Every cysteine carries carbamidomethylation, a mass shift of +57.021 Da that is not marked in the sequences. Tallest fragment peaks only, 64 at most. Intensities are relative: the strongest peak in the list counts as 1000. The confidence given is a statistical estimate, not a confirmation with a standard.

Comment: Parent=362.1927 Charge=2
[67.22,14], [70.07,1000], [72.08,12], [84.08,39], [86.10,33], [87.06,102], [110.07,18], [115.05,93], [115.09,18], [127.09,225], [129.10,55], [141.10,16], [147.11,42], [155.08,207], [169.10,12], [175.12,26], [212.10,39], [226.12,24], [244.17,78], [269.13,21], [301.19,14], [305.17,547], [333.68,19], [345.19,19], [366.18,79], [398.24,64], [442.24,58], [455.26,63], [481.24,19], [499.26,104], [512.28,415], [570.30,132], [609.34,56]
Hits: {"GGPGGPGPK": "confident, 99%"}
Modified residues: none
Formula: C31H50N10O10
Calculated monoisotopic mass: 722.3711 Da
Precursor error: -0.4 ppm
Share of listed intensity explained: 86%
Bond coverage: 8 of 8
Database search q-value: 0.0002
Protein's organism: Canis lupus
Peak identities: 70.07 Imm-P, 84.08 Imm-K-NH3, 87.06 a(2), 115.05 b(2), 127.09 internal-GP-CO, 129.10 y(1)-H2O, 147.11 y(1), 155.08 internal-GP, 212.10 b(3), 244.17 y(2), 269.13 b(4), 301.19 y(3), 305.17 y(7)²⁺, 333.68 y(8)²⁺, 366.18 internal-PGGPG, 398.24 y(4), 455.26 y(5), 512.28 y(6), 609.34 y(7)

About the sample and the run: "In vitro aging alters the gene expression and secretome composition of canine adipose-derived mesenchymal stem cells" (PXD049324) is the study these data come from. Species sampled: Canis lupus familiaris. Experimental condition: strain: adipose-derived mesenchymal stem cells; material: secretome (conditioned culture medium); health: healthy donor; medium: serum-free DMEM low glucose, 48 h; extract: TCA/deoxycholate protein precipitation, trypsin digest. Proteins were subjected to digestion with trypsin. The data come from Q Exactive Plus.